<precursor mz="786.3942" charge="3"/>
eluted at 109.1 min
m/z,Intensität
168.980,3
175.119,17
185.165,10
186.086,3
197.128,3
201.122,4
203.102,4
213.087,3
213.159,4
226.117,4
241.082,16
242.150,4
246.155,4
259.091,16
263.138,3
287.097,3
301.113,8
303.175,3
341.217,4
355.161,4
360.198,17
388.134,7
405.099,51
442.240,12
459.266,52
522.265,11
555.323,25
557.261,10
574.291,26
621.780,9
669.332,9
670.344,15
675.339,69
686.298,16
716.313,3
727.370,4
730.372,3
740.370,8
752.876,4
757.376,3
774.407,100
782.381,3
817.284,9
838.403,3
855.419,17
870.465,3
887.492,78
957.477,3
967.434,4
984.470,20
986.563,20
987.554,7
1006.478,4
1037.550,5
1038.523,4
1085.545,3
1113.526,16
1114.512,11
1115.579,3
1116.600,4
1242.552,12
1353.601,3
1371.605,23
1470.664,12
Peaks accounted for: y(1) = 175.12, y(2) = 303.18, y(3) = 360.20, y(4) = 459.27, y(5) = 574.29, y(6) = 675.34, y(7) = 774.41, y(8) = 887.49, y(9) = 986.56, b(5) = 442.24, b(6) = 555.32, b(7) = 670.34, b(8) = 727.37, b(9) = 855.42, b(10) = 984.47, b(11)++ = 557.26, b(12) = 1242.55, b(12)++ = 621.78, b(13) = 1371.61, b(13)++ = 686.30, b(14) = 1470.66, y(7)-NH3 = 757.38, y(8)-NH3 = 870.47, b(9)-NH3 = 838.40, b(10)-NH3 = 967.43, b(13)-H2O = 1353.60, internal-VI-CO = 185.17, internal-GQ = 186.09, internal-VT = 201.12, internal-VI = 213.16, internal-EE-H2O = 241.08, internal-GAL = 242.15, internal-EE = 259.09, internal-N[+0.9840]GQ = 301.11, internal-EEE = 388.13
Likeliest peptide: KGQGALN[+0.9840]GQEEEEVIVTDVGQR
Probability: 0.99
Mods: deamidation on N7; Matched intensity: 77%; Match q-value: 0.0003; Observed mass: 2356.161 Da

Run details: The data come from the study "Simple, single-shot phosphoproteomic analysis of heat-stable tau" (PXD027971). Organisms in this study: Macaca mulatta and Rattus norvegicus. Sample details: material: dorsolateral prefrontal cortex; time: 25.3 years of age; age group: aged; extract: heat-stable fraction, total lysate (unenriched). Cleavage enzyme: trypsin. Recorded on Q Exactive.